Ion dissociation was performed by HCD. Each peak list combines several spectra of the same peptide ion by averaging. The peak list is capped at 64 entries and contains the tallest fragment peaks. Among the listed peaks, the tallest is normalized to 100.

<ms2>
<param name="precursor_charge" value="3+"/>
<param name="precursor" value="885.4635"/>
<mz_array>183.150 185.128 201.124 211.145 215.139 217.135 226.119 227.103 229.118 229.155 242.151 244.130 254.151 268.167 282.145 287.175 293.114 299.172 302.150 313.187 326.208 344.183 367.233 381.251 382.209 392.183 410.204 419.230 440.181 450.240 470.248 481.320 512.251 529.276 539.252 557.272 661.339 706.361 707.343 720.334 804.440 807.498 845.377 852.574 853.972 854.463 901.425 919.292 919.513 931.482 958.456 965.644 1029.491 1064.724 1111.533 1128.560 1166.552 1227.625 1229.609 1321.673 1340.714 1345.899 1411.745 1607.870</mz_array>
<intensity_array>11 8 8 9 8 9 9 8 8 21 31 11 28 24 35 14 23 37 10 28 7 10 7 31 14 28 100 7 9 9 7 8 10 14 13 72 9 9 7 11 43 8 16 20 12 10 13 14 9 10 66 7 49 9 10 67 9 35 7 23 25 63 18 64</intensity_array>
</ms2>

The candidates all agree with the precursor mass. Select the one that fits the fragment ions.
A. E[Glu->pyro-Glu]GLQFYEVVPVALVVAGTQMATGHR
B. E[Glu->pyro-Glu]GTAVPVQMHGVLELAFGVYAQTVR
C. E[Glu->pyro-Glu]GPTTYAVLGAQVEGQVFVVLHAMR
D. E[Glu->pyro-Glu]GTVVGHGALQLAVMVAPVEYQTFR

A, which is E[Glu->pyro-Glu]GLQFYEVVPVALVVAGTQMATGHR. A count of matched b and y ions gives 15 for A, 0 for B, 0 for C and 1 for D.

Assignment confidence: 99%
Ion assignments:
m/z 185.13: internal-AL
m/z 201.12: internal-EV-CO
m/z 229.12: internal-EV
m/z 242.15: internal-LQ
m/z 254.15: a3
m/z 268.17: internal-PVA
m/z 282.15: b3
m/z 293.11: internal-YE
m/z 299.17: internal-GLQ
m/z 367.23: internal-VPVA
m/z 381.25: internal-PVAL
m/z 382.21: a4
m/z 392.18: internal-YEV
m/z 410.20: b4
m/z 440.18: internal-FYE
m/z 470.25: y4
m/z 529.28: a5
m/z 539.25: internal-FYEV
m/z 557.27: b5
m/z 720.33: b6
m/z 804.44: y16++
m/z 853.97: y17++
m/z 854.46: y17++ 13C
m/z 901.43: y8
m/z 958.46: y9
m/z 1029.49: y10
m/z 1111.53: y11-NH3
m/z 1128.56: y11
m/z 1227.63: y12
m/z 1340.71: y13
m/z 1411.75: y14
m/z 1607.87: y16